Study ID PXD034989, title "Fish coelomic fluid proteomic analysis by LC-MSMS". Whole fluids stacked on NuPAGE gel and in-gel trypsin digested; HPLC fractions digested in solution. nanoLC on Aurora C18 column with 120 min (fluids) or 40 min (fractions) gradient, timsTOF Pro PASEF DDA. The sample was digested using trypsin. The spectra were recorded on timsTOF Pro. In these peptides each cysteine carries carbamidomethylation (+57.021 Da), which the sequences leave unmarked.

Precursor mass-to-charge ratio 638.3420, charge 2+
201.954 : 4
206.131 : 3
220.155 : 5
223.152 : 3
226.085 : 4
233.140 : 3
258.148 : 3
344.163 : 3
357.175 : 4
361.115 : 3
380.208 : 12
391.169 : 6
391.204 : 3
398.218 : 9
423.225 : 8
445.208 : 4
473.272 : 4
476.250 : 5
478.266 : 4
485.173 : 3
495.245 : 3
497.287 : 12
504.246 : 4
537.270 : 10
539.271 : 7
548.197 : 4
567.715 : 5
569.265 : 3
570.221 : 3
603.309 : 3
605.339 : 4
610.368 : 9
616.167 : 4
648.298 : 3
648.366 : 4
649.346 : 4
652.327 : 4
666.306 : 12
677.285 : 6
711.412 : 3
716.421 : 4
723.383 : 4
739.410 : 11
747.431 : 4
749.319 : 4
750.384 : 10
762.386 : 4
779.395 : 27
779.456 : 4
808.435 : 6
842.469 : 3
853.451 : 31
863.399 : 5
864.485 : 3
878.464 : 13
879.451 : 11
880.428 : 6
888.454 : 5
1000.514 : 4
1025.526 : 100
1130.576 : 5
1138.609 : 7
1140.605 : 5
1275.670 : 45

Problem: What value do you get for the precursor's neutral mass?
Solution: It comes to 1274.669 Da, via (m/z − 1.00728) × 2.

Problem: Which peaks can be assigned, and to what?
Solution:
423.225: y3 +FEK
537.270: y4 +N
666.306: y5 +E
779.395: y6 +L
878.464: y7 +V
1025.526: y8 +F
1138.609: y9 +I
398.218: b3 +HIF
497.287: b4 +V
610.368: b5 +L
739.410: b6 +E
853.451: b7 +N
1000.514: b8 +F
258.148: y2-H2O
648.298: y5-H2O
233.140: b2-H2O
380.208: b3-H2O
223.152: a2
711.412: a6
1275.670: parent
357.175: internal LEN
504.246: internal LENF

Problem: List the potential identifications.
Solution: HIFVLENFEK
Reliability: firm